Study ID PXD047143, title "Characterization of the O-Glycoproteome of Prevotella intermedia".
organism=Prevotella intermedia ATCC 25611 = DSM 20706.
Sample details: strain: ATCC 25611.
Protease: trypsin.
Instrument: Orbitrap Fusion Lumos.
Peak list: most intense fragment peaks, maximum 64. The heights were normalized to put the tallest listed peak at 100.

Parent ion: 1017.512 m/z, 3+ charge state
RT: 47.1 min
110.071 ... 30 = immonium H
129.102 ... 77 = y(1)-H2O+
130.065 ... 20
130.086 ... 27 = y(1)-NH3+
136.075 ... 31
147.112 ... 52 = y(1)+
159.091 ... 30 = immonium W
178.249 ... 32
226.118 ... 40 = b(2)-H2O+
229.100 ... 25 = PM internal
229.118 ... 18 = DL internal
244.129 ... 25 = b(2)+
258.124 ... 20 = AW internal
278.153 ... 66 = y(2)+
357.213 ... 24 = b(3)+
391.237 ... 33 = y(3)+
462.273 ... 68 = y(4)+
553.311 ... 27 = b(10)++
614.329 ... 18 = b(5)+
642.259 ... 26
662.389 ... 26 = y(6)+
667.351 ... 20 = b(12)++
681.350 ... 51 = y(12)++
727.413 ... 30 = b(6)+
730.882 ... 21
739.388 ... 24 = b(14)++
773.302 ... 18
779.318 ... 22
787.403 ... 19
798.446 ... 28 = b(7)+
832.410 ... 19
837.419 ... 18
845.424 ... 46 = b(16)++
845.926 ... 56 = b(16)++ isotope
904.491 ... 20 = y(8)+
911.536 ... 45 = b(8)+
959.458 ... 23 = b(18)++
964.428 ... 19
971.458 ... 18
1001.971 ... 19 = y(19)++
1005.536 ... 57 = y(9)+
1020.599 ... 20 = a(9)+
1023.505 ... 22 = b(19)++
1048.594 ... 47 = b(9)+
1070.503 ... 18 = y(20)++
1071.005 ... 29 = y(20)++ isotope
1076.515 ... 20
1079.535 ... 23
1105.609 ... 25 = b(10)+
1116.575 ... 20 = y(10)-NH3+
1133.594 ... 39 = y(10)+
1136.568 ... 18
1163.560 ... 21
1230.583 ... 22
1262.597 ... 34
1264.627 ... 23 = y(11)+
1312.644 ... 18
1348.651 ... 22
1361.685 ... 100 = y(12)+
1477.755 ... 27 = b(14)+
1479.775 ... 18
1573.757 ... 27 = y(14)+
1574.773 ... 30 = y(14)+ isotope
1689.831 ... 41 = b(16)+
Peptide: KDLAWIALHGPMGSPDPMQTNQSIAIMK
Conf.: 99%
Molecular formula: C134H216N36O39S3 | Theoretical neutral mass: 3049.5188 Da | Intensity explained: 76%